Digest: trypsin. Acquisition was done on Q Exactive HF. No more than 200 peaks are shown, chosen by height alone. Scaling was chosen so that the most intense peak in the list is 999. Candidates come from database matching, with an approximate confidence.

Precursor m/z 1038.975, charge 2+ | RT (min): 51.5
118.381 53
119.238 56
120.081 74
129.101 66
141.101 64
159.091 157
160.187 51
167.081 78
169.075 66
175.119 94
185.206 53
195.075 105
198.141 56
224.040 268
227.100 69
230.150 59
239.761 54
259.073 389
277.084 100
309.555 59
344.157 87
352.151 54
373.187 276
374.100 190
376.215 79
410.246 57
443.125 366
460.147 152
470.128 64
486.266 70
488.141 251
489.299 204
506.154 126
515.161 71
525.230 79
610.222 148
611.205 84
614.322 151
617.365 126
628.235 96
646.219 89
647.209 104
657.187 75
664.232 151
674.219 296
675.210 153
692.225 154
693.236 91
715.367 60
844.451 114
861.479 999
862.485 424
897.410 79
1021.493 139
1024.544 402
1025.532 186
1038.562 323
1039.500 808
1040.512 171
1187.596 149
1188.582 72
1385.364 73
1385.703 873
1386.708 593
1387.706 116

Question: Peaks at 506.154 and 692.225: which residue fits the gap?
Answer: Gap of 186.071 observed, consistent with residue mass 186.079 for tryptophan (W).

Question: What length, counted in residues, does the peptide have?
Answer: 16 residues in total.

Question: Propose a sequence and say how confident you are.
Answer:
1) EM[+15.9949]DNWPTYYPFQLQTK [99%]

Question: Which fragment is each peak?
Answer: 120.081 (Imm-F), 129.101 (y1-H2O), 159.091 (Imm-W), 230.150 (y2-H2O), 259.073 (b2-H2O), 277.084 (b2), 373.187 (int(PFQ)), 374.100 (b3-H2O), 376.215 (y3), 486.266 (int(PFQL)), 488.141 (b4-H2O), 489.299 (y4), 506.154 (b4), 525.230 (int(PTYY)), 614.322 (int(PFQLQ)), 617.365 (y5), 628.235 (b5-CH4SO), 664.232 (a5), 674.219 (b5-H2O), 675.210 (b5-NH3), 692.225 (b5), 844.451 (y7-NH3), 861.479 (y7), 862.485 (y7 isotope), 1024.544 (y8), 1187.596 (y9), 1385.703 (y11), 1386.708 (y11 isotope), 1387.706 (y11 2nd isotope)

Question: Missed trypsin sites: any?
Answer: Zero missed sites.